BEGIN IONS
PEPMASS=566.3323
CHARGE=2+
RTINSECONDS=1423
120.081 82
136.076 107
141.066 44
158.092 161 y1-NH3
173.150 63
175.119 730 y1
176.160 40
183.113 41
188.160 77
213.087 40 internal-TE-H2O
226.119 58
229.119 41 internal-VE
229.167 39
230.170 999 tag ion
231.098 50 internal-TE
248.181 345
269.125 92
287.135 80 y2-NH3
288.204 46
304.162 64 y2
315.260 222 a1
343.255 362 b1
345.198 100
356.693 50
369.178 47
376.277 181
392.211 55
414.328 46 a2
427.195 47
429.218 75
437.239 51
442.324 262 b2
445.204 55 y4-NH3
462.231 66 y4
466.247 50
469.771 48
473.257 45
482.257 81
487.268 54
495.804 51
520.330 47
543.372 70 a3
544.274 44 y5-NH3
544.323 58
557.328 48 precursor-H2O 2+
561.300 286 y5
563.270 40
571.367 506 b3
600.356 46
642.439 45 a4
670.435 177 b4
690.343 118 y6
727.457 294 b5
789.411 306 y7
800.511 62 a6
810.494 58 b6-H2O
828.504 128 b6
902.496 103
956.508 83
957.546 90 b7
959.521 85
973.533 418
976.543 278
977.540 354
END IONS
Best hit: [TMT6plex]-LVEVGTER - confident
Mods: a TMT 6/10/11-plex tag on the N-terminus; Molecular formula: C46[13C]4H87N12[15N]O16; Source protein: G-protein coupled receptor-associated sorting protein 1 (Gprasp1, Q920R4); Protein positions: 1047-1054; Protein's organism: Rattus norvegicus; Residues the ladder does not order: none

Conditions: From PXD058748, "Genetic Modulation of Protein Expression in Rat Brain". The sample originates from Rattus norvegicus. Recorded for this sample: material: whole brain. Digestion of the proteins employed trypsin. Recorded with HCD fragmentation (instrument: Orbitrap Fusion).